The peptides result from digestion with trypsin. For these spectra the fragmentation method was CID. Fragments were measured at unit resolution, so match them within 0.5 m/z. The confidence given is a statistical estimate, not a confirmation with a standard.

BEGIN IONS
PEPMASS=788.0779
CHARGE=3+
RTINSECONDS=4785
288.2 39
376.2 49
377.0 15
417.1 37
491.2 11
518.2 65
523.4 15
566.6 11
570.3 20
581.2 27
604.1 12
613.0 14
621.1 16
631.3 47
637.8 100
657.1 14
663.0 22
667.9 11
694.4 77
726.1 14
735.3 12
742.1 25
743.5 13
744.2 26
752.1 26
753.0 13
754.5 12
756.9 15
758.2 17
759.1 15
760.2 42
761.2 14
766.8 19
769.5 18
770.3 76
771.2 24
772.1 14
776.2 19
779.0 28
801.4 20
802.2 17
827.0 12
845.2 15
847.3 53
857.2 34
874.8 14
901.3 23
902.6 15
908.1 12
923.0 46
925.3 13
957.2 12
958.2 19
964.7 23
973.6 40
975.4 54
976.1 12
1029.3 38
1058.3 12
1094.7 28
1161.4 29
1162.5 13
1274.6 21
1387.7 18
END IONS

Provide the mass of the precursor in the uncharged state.
(m/z − 1.00728) × 3 = 2361.212 Da.

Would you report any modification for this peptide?
Yes. Modification list: a TMT 6/10/11-plex tag on the N-terminus.

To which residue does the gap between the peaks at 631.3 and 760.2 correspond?
gap=128.9; residue=glutamate (E); residue mass=129.0

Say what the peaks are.
y2 (288.2), y3 (417.1), y4 (518.2), y5 (631.3), b8²⁺ (637.8), b9²⁺ (694.4), b10²⁺ (758.2), y6 (760.2), y6 M+1 (761.2), y7 (847.3), b12-H2O²⁺ (857.2), b5 (901.3), b13²⁺ (923.0), b14²⁺ (973.6), y8 (975.4), b16²⁺ (1094.7), b7 (1161.4), b7 M+1 (1162.5), b8 (1274.6), b9 (1387.7)

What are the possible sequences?
(+229.16)-DLQWEMELLQSELTELR
Assignment confidence: 0.99